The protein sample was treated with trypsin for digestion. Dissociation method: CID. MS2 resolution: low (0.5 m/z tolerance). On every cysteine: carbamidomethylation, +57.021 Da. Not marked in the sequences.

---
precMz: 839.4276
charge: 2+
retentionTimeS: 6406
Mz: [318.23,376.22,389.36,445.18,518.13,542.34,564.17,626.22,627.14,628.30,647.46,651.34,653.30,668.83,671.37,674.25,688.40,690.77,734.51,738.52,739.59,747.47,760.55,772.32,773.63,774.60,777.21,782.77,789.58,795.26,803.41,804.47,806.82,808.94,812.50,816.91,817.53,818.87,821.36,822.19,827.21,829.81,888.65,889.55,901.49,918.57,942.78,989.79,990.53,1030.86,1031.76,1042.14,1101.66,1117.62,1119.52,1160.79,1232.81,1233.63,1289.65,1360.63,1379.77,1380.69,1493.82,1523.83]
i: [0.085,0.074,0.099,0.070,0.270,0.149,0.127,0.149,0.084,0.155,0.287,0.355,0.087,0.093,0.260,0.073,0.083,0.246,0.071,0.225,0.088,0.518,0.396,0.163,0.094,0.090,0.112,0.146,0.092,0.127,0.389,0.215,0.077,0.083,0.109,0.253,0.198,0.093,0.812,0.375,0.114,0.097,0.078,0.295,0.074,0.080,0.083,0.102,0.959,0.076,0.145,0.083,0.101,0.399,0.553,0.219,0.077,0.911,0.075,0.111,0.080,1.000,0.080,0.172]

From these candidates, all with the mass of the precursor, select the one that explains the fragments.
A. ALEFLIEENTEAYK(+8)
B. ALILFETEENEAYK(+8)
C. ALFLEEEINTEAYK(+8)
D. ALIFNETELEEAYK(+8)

Option D: ALIFNETELEEAYK(+8). Looking at matched b and y ions, we get 11 for A, 12 for B, 13 for C and 23 for D.

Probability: 99%
Assignments: 1380.69 -> y11 | 990.53 -> y8 | 1233.63 -> y10 | 1119.52 -> y9 | 747.47 -> y12²⁺ | 760.55 -> y6 | 889.55 -> y7 | 647.46 -> y5 | 518.13 -> y4 | 671.37 -> b6-NH3 | 1160.79 -> b10 | 1523.83 -> b13 | 772.32 -> b7-NH3 | 542.34 -> b5-NH3 | 1031.76 -> b9 | 1360.63 -> b12 | 1101.66 -> y9-H2O | 389.36 -> y3 | 789.58 -> b7 | 318.23 -> y2 | 688.40 -> b6 | 918.57 -> b8 | 1493.82 -> y12 | 1289.65 -> b11 | 901.49 -> b8-NH3